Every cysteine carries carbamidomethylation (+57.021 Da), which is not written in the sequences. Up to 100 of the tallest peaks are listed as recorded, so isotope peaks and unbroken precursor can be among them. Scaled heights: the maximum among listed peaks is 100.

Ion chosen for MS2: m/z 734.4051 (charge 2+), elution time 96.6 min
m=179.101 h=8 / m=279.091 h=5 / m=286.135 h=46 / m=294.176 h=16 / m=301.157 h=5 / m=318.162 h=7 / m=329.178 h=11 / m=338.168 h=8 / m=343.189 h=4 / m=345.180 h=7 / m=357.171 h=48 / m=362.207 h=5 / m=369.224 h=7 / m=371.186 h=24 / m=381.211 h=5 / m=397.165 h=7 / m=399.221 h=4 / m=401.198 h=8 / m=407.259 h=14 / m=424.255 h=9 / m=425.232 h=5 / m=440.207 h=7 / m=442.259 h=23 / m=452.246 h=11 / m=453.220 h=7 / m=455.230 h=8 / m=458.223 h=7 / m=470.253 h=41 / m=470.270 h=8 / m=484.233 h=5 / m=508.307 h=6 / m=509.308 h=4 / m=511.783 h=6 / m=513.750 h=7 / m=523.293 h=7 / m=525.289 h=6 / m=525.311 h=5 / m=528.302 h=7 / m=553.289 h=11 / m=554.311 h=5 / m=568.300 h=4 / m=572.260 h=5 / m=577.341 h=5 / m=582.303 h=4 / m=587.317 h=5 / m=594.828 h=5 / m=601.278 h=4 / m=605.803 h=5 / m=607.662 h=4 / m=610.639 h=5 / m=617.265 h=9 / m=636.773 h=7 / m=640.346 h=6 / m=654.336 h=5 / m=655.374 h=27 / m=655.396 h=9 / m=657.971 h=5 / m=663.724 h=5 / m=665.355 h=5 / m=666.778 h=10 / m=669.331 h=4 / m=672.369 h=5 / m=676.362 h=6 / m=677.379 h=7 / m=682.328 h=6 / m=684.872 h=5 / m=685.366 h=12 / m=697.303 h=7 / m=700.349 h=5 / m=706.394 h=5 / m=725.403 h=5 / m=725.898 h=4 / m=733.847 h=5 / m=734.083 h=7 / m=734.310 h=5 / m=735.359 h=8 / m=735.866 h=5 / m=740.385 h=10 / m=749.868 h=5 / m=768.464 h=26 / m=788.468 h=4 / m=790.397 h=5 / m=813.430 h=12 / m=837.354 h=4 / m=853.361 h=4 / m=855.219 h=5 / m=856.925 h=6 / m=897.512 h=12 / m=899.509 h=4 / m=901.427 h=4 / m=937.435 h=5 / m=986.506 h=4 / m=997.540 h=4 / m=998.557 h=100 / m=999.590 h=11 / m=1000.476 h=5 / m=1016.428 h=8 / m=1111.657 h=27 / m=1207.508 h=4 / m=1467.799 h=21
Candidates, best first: {"VADAISE[Methyl]IFTLFK": "40%"}
Identified fragments:
  998.557 y8
  357.171 b4
  286.135 b3
  470.253 b5
  1111.657 y9
  655.374 y5
  768.464 y6
  371.186 ADAI internal
  442.259 a5
  1467.799 precursor
  294.176 y2
  407.259 y3
  813.430 b8
  329.178 a4
  452.246 b5-H2O
  508.307 y4
  676.362 y12-NH3^2
  640.346 y11-H2O^2
  682.328 b7-H2O
  684.872 y12^2
  725.403 precursor-H2O^2
  700.349 b7
  725.898 precursor-H2O^2+i
  509.308 y4+i

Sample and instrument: Proteins were subjected to digestion with trypsin.